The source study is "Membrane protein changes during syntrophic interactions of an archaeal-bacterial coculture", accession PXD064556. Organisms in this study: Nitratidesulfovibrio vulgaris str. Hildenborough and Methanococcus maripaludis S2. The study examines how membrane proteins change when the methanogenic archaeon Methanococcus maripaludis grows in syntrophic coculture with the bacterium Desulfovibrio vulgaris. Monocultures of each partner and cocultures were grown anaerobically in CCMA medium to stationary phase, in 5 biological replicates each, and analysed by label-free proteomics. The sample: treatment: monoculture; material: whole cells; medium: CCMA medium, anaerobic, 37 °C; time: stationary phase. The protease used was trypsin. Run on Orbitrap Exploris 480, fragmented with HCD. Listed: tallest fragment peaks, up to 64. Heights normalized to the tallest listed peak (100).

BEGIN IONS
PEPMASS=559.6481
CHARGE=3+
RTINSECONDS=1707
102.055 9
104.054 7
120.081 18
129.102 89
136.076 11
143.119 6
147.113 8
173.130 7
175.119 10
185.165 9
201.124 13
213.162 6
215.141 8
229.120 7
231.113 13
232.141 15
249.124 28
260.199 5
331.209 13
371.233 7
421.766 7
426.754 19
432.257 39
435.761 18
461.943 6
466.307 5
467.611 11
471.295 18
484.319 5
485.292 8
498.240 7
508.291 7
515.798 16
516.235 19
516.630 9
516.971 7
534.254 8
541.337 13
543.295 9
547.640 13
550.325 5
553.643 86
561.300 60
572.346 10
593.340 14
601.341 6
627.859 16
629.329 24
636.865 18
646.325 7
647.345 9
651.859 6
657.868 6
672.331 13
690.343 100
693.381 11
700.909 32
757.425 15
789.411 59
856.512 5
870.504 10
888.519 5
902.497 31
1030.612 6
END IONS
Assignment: EFKEIKLVEETVGR
Reliability: confident
Modifications: none
Formula: C75H125N19O24
Calculated mass: 1675.9145 Da
Matched intensity: 67%
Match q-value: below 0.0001
From protein: Small ribosomal subunit protein uS19 (rps19, Q6LX07)
Location: 117-130
Neutral mass: 1675.922 Da
Peaks accounted for:
175.12,y1+ +R
232.14,y2+ +G
331.21,y3+ +V
432.26,y4+ +T
561.30,y5+ +E
690.34,y6+ +E
789.41,y7+ +V
902.50,y8+ +L
515.80,y9++ +K
572.35,y10++ +I
636.87,y11++ +E
700.91,y12++ +K
467.61,y12+++
516.63,y13+++ +F
534.25,b4+
647.35,b5+ +I
888.52,b7+ +KL
672.33,y6-H2O+
627.86,y11-H2O++
629.33,b5-H2O+
757.43,b6-H2O+
870.50,b7-H2O+
435.76,b7-H2O++
485.29,b8-H2O++
102.06,a1+
249.12,a2+
553.64,p-H2O+++
173.13,internal TV-CO
185.17,internal LV-CO
201.12,internal TV
213.16,internal LV
229.12,internal VE
120.08,imm. F